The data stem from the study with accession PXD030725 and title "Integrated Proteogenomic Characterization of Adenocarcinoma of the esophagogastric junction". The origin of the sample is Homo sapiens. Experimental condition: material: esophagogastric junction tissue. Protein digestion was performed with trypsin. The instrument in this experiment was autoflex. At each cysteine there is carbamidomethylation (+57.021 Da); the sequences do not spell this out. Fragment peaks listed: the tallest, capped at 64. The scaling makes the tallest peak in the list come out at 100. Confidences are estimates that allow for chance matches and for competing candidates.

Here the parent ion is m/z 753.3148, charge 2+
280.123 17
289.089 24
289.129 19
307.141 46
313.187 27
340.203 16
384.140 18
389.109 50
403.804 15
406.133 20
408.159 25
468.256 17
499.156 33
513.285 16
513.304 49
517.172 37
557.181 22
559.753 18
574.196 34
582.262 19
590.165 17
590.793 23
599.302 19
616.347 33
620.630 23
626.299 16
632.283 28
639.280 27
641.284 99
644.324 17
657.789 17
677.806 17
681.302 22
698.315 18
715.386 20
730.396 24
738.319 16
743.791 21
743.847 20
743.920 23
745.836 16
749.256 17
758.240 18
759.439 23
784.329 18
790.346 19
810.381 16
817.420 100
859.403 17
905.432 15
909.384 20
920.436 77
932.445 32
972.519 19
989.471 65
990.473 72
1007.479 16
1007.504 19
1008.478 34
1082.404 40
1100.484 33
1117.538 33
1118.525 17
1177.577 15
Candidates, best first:
- [Delta:H(2)C(2)]-DSCQGDSGGPLVCK (confidence 90%)
Theoretical neutral mass: 1504.6286 Da; Precursor mass error: -9.0 ppm; Intensity explained: 38%; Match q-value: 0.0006; Observed mass: 1504.615 Da; Stretches of unproven order: D1-S2, P10-V12, C13-K14
Fragment matches:
y2	307.141
y5	616.347
y7	730.396
y8	817.420
y9	932.445
y10	989.471
y11	1117.538
y12++	639.280
b3	389.109
b4	517.172
b5	574.196
y11-NH3	1100.484
b4-H2O	499.156
b7-H2O	758.240
b11-H2O	1082.404
y10 iso1	990.473